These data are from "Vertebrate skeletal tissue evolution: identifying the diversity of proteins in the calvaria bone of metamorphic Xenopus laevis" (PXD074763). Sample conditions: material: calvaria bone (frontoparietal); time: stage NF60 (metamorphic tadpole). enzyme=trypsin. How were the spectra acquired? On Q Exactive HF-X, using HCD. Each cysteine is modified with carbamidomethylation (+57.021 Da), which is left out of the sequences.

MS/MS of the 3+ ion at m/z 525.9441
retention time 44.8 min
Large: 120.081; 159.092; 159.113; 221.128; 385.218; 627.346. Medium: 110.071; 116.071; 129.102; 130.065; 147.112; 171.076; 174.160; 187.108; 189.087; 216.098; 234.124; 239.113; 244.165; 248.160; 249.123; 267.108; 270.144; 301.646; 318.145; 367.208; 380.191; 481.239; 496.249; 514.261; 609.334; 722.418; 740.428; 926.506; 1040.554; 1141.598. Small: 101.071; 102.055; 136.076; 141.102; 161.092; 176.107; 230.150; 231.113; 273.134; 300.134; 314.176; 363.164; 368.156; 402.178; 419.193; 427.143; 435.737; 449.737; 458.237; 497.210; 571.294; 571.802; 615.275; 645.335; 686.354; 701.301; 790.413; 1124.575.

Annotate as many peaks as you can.
y1: 147.11
y2: 248.16
y3: 385.22
y4: 514.26
y5: 627.35
y5++: 314.18
y6: 740.43
y7: 926.51
y8: 1040.55
y9: 1141.60
b2: 187.11
y1-H2O: 129.10
y2-H2O: 230.15
y2-NH3++: 116.07
y3-H2O: 367.21
y4-H2O: 496.25
y4-NH3++: 249.12
y5-H2O: 609.33
y6-H2O: 722.42
y9-NH3: 1124.58
y11-H2O++: 686.35
b3-H2O: 270.14
a2: 159.11
int. ST-CO: 161.09
int. ST-H2O: 171.08
int. ST: 189.09
int. TN: 216.10
int. HT: 239.11
int. EH: 267.11
int. FTN: 363.16
int. EHT: 368.16
int. LEH: 380.19
int. TNW: 402.18
int. LEHT: 481.24
Imm-E: 102.06
Imm-H: 110.07
Imm-F: 120.08
Imm-W: 159.09

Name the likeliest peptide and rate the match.
VSTFTNWILEHTK
Match probability: 99%

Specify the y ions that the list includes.
y1, y2, y3, y4, y5, y6, y7, y8 and y9.

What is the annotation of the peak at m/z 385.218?
The ion at m/z 385.218 is y3, corresponding to the last 3 residues (HTK), charge 1+.